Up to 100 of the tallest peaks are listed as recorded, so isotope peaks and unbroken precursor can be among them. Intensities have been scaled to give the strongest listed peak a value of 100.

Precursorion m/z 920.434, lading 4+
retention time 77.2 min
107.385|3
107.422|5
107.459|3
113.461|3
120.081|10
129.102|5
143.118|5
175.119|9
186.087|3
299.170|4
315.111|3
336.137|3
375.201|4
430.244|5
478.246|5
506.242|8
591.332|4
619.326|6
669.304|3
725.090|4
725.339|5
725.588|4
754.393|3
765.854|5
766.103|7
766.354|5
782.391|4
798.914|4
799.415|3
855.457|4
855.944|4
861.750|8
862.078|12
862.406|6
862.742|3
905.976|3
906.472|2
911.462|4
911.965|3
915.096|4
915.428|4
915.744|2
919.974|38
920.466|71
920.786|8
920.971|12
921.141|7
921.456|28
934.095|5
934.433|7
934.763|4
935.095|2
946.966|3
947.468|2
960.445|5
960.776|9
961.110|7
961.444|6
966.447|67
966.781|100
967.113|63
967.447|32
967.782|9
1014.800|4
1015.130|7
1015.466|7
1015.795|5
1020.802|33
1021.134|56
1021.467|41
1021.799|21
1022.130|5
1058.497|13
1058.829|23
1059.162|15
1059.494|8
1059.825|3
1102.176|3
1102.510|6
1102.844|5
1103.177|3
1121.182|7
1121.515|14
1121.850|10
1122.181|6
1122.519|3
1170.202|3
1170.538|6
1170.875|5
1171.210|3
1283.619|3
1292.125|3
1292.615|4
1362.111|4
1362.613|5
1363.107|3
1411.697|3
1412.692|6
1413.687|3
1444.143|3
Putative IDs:
1) GIFGMIYPGC(cam)PSTFEEPQQPQQRGQSSRPQDR (fairly confident, 90%)
Modified residues: carbamidomethylation on C10; Chemical formula: C157H240N48O51S2; Calculated monoisotopic mass: 3677.7103 Da; Bond coverage: 11 of 31; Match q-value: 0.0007; Observed mass: 3677.707 Da
Fragment matches:
120.081  immonium F
143.118  a2
175.119  y1
186.087  internal GQ
315.111  internal PGC(cam)
336.137  internal FGM
375.201  b4
478.246  a5
506.242  b5
591.332  a6
619.326  b6
754.393  a7
782.391  b7
861.750  y22^3
862.078  y22^3 13C
862.406  y22^3 13C2
862.742  y22^3 13C3
915.096  y23^3
915.428  y23^3 13C
934.095  y24^3
934.433  y24^3 13C
934.763  y24^3 13C2
935.095  y24^3 13C3
946.966  y16^2
947.468  y16^2 13C
966.447  y25^3
966.781  y25^3 13C
967.113  y25^3 13C2
967.447  y25^3 13C3
1020.802  y26^3
1021.134  y26^3 13C
1021.467  y26^3 13C2
1021.799  y26^3 13C3
1058.497  y27^3
1058.829  y27^3 13C
1059.162  y27^3 13C2
1059.494  y27^3 13C3
1102.176  y28^3
1102.510  y28^3 13C
1102.844  y28^3 13C2
1103.177  y28^3 13C3
1121.182  y29^3
1121.515  y29^3 13C
1121.850  y29^3 13C2
1122.181  y29^3 13C3
1170.202  y30^3
1170.538  y30^3 13C
1170.875  y30^3 13C2
1171.210  y30^3 13C3
1292.125  y22^2

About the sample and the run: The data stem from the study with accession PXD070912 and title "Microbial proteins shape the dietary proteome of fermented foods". Conditions of this sample: material: tempeh; extract: SDS lysate, S-Trap tryptic peptides. The enzyme used for digestion was trypsin. Spectra were recorded on Orbitrap Exploris 480 using HCD fragmentation.